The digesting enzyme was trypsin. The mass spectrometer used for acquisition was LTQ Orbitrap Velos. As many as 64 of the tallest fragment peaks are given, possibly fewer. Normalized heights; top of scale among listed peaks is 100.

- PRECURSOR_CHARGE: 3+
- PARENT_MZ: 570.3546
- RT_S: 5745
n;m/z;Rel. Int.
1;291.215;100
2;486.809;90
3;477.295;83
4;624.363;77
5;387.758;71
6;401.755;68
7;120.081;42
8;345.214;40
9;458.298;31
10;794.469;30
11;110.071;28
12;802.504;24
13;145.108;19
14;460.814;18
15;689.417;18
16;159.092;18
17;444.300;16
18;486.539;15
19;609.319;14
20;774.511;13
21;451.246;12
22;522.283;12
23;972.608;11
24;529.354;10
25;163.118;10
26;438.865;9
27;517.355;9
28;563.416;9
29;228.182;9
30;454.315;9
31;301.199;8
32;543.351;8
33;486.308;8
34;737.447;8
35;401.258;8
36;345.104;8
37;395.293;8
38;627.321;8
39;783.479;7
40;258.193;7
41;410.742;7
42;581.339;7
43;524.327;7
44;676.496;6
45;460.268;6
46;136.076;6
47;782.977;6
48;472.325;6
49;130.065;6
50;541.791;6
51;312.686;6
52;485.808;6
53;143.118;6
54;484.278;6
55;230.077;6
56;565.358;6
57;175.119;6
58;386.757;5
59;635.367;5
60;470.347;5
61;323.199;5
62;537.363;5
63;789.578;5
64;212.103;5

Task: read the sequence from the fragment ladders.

Precursor record: m/z 570.3546 | charge 3+ | neutral mass 1708.042 Da.

y ladder, read from the C-terminal end, beginning with water plus a proton (19.018):
y1 291.215: +272.197 = K(+144.10)
y2 477.295: +186.080 = W
y3 624.363: +147.068 = F
y4 737.447: +113.084 = L/I
y5 794.469: +57.022 = G
The gap from the last y ion to the whole peptide (MH+) is 914.58, which corresponds to unidentified residues

The b-ion series, read from the N-terminus, with a start of 1.007 (one proton):
b(n) 689.417: +688.410 = unidentified residues
b(n) 802.504: +113.087 = L/I
b(n) 972.608: +170.104 = tentatively A + V, or G + L/I, order unknown

Between the cleavages of b 802.504 and y 794.469, by the precursor mass: 113.08 = L/I

Sequence with mass gaps: {688.410}LLGLFWK(+144.10). Mass does not tell L from I, so L stands for either.

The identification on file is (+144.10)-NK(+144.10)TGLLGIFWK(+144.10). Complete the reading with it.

688.410 Da is (+144.10)-NK(+144.10)TG, whose residues add up to 688.411.
Whole peptide: calculated 1708.040 Da, measured 1708.042.

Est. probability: 0.99
Ions assigned: immonium F (120.081); intact tag (145.108); immonium W (159.092); y1 (291.215); y3++ (312.686); b4++ (345.214); b5++ (401.755); b6++ (458.298); y2-NH3 (460.268); y2 (477.295); b7++ (486.809); b8++ (543.351); y9-NH3++ (581.339); y3 (624.363); b4 (689.417); y4 (737.447); a5 (774.511); y5 (794.469); b5 (802.504); b7 (972.608)